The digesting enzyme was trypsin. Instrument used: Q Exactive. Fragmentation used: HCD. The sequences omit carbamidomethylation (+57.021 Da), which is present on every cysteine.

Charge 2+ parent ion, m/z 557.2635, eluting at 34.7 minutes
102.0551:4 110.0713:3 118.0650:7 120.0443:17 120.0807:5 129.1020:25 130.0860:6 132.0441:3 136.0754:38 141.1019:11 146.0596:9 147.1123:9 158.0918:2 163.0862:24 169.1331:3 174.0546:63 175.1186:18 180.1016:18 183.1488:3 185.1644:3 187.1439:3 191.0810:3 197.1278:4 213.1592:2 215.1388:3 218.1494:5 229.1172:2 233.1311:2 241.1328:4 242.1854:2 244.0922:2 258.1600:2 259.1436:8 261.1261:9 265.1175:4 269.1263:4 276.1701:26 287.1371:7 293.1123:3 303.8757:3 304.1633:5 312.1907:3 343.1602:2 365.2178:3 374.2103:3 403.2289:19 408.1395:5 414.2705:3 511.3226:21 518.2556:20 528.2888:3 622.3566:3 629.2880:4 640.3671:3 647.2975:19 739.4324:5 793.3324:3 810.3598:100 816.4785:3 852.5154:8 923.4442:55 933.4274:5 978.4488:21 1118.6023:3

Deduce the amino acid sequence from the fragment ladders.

Charge 2+ and m/z 557.2635 put the neutral mass of the precursor at 1112.512 Da.

For the y series, read from the C-terminus and start from water plus a proton (19.018):
y1 175.1186: +156.1008 = R
y3 403.2289: +228.1103 = a gap that could be D + L/I, or E + V, or M + P
y4 518.2556: +115.0267 = D
y5 647.2975: +129.0419 = E
y7 923.4442: +276.1467 = a gap that could be L/I + Y
Beyond the last y ion, up to the whole peptide (MH+): 190.08 = W(+3.99)

b ladder as read from the N-terminus, with a proton (1.007) as the base:
b2 304.1633: +303.1560 = a gap that could be F + R, or M(+15.99) + R
b? 810.3598: +506.1965 = a gap that this step does not resolve
Gap from the last b ion to MH+ - H2O: 285.15 = a gap that could be E + R, or V + W

Given the precursor mass, the b ion at 304.1633 and the y ion at 923.4442 break bonds that are 113.08 apart: L/I
Given the precursor mass, the b ion at 304.1633 and the y ion at 647.2975 break bonds that are 163.07 apart: Y
Given the precursor mass, the b ion at 810.3598 and the y ion at 403.2289 break bonds that are 99.06 apart: V
Given the precursor mass, the b ion at 810.3598 and the y ion at 175.1186 break bonds that are 129.05 apart: E

The matched sequence, W(kyn)IYEDVER, has a theoretical mass of 1112.514 Da. Note that the steps do not separate L from I.

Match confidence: fairly confident, 90%
Assigned peaks:
b6 810.3598
y7 923.4442
imm(Y) 136.0754
a2 276.1701
a1 163.0862
y4 518.2556
y3 403.2289
y5 647.2975
y1 175.1186
y2-NH3 287.1371
internal YED 408.1395
b2 304.1633
internal YE-CO 265.1175
imm(E) 102.0551
y5-H2O 629.2880
internal YE 293.1123
y6-NH3 793.3324
internal VE 229.1172
y1-NH3 158.0918